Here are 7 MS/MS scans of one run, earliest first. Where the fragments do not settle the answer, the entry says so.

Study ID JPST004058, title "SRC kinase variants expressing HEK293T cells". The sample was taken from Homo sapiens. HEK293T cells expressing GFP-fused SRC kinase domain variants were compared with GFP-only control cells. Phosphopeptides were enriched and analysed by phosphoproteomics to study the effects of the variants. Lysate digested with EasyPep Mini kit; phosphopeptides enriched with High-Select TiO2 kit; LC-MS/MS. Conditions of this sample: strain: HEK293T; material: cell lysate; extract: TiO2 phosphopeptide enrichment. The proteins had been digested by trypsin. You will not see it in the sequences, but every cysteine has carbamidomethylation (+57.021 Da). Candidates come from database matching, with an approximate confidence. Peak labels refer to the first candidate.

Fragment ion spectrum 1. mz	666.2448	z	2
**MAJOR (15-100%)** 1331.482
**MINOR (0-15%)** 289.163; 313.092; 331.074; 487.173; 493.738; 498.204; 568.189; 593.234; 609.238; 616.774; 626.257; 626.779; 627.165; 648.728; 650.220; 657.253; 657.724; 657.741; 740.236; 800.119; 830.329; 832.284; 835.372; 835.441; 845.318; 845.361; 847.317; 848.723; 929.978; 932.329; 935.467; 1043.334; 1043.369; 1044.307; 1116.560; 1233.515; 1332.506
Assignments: 289.163 [y2 +NR], 845.318 [y6], 331.074 [b2 +Y[Phospho]S], 487.173 [b3 +R], 1043.334 [b7], 830.329 [b6-H3PO4], 657.741 [prec-NH3++], 1331.482 [prec]
Sequences that fit:
#1 Y[Phospho]SRPYT[Phospho]DNR: 0.35
#2 YS[Phospho]RPY[Phospho]TDNR: 0.30
#3 Y[Phospho]SRPY[Phospho]TDNR: 0.20
#4 YS[Phospho]RPYT[Phospho]DNR: 0.10
Protein's organism: Homo sapiens; Observed mass: 1330.475 Da

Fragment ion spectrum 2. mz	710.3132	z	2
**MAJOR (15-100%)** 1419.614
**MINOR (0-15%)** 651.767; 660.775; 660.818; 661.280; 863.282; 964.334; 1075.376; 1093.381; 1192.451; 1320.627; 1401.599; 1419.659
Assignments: 863.282 [y6], 964.334 [y7 +T], 1093.381 [y8 +E], 1192.451 [y9 +V], 660.775 [y10++ +K], 1075.376 [y8-H2O], 651.767 [y10-H2O++], 1419.614 [prec]
Sequences that fit:
#1 VKVETY[Phospho]NDESR: 0.95
Modifications: phosphorylation on Y6; Theoretical neutral mass: 1418.6079 Da; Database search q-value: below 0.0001; Protein's organism: Homo sapiens; Observed mass: 1418.612 Da

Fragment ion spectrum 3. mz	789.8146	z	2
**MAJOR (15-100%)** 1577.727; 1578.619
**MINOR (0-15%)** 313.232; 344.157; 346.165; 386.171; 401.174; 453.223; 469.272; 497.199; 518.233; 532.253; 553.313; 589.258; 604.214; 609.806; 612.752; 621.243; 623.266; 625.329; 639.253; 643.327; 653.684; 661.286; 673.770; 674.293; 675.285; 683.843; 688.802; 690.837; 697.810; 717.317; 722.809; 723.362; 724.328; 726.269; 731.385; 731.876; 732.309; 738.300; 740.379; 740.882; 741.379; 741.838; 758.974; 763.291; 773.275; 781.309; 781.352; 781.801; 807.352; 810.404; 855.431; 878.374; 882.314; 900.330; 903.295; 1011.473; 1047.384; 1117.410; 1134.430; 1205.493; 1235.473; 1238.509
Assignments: 518.233 [y4], 900.330 [y7 +QSS[Phospho]], 1047.384 [y8 +F], 1134.430 [y9 +S], 1235.473 [y10 +T], 344.157 [b3 +SQQ], 807.352 [b7], 674.293 [y6-H3PO4], 882.314 [y7-H2O], 1117.410 [y9-NH3], 673.770 [y11-NH3++], 661.286 [b6-H2O], 781.309 [prec-NH3++], 1578.619 [prec]
Sequences that fit:
#1 SQQTSFQSS[Phospho]PCNK: 0.70
#2 SQQTSFQS[Phospho]SPCNK: 0.15
Protein's organism: Homo sapiens; Observed mass: 1577.615 Da

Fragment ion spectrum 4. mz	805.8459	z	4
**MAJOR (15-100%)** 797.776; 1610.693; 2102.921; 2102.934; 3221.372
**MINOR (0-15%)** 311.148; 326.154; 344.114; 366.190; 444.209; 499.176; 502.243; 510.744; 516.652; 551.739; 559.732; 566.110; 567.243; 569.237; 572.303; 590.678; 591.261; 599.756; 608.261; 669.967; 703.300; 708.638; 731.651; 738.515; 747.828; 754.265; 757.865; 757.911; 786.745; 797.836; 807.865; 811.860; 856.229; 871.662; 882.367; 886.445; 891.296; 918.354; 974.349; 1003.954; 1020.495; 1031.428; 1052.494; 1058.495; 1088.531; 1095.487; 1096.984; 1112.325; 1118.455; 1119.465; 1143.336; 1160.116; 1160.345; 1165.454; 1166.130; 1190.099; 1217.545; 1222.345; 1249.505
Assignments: 591.261 [y5], 569.237 [y9++], 2102.921 [y19], 1095.487 [y20++ +S], 918.354 [b7], 1031.428 [b8 +I], 1118.455 [b9 +S], 559.732 [b9++], 608.261 [b10++ +P], 444.209 [y4-H2O], 1119.465 [y9-H2O], 1249.505 [y10-NH3], 1020.495 [b9-H3PO4], 510.744 [b9-H3PO4++], 599.756 [b10-NH3++], 747.828 [b13-H2O++], 1610.693 [prec++]
Sequences that fit:
#1 REQS[Phospho]HAEISPPAESGQAVEECKEEGEEK: 0.60
#2 other: 0.40
Observed mass: 3219.354 Da

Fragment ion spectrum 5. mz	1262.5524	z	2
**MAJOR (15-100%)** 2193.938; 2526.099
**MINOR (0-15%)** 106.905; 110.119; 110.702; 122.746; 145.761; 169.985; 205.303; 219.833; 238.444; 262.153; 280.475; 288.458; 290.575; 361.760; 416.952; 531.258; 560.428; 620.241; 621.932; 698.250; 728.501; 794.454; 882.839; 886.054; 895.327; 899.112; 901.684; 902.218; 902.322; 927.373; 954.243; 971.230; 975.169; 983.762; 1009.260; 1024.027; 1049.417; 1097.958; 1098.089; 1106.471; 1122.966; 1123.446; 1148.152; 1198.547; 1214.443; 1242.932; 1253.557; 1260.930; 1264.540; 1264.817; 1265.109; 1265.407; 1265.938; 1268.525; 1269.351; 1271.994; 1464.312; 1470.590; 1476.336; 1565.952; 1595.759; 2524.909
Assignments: 262.153 [y2 +SR], 531.258 [y5 +PGD], 698.250 [y6 +S[Phospho]], 927.373 [y8 +TQ], 1268.525 [y12], 1123.446 [y11-NH3], 1253.557 [prec-H2O++]
Sequences that fit:
#1 LGLGLDDESNNQQAAATQS[Phospho]PGDSR: 0.60
#2 other: 0.40
Observed mass: 2523.090 Da

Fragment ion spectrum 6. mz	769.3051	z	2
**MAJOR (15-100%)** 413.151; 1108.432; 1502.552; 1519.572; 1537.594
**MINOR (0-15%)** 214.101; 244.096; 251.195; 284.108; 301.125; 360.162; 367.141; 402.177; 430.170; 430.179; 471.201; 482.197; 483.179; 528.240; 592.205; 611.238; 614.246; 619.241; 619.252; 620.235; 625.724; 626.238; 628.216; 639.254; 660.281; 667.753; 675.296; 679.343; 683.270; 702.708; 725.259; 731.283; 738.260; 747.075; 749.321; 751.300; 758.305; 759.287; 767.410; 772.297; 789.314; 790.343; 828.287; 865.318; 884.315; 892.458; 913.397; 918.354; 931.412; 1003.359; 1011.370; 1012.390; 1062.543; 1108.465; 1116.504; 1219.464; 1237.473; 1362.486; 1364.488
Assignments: 620.235 [y4], 1011.370 [y7 +FDE], 1108.432 [y8 +P], 1237.473 [y9 +E], 619.241 [y9++], 301.125 [b2 +WN], 430.170 [b3 +E], 789.314 [b6 +PFD], 918.354 [b7 +E], 731.283 [y5-H2O], 1219.464 [y9-H2O], 667.753 [y10-NH3++], 284.108 [b2-NH3], 413.151 [b3-NH3], 772.297 [b6-NH3], 402.177 [a3], 1537.594 [prec]
Sequences that fit:
#1 WNEPFDETY[Phospho]TR: 0.80
#2 WNEPFDET[Phospho]YTR: 0.10
#3 WNEPFDETYT[Phospho]R: 0.05
Protein's organism: Homo sapiens; Observed mass: 1536.596 Da

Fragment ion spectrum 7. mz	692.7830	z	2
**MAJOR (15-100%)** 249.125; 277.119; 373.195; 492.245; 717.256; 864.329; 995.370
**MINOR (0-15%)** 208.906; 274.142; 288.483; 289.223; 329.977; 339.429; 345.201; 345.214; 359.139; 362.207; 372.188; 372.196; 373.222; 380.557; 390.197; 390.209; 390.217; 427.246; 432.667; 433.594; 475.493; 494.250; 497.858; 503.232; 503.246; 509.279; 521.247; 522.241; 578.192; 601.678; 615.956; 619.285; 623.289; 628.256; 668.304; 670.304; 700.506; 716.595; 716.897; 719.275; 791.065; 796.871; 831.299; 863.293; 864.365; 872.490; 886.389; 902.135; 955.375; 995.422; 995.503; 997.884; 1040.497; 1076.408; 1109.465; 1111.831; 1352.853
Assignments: 717.256 [y5], 359.139 [y5++], 864.329 [y6 +F], 432.667 [y6++], 995.370 [y7 +M], 628.256 [y9++ +FI], 277.119 [b2 +EF], 390.197 [b3 +I], 521.247 [b4 +M], 668.304 [b5 +F], 372.188 [b3-H2O], 503.232 [b4-H2O], 249.125 [a2], 362.207 [a3]
Sequences that fit:
#1 EFIMFPY[Phospho]DSR: 0.95
Modifications: phosphorylation on Y7; Theoretical neutral mass: 1383.5570 Da; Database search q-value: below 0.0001; Protein's organism: Homo sapiens; Observed mass: 1383.551 Da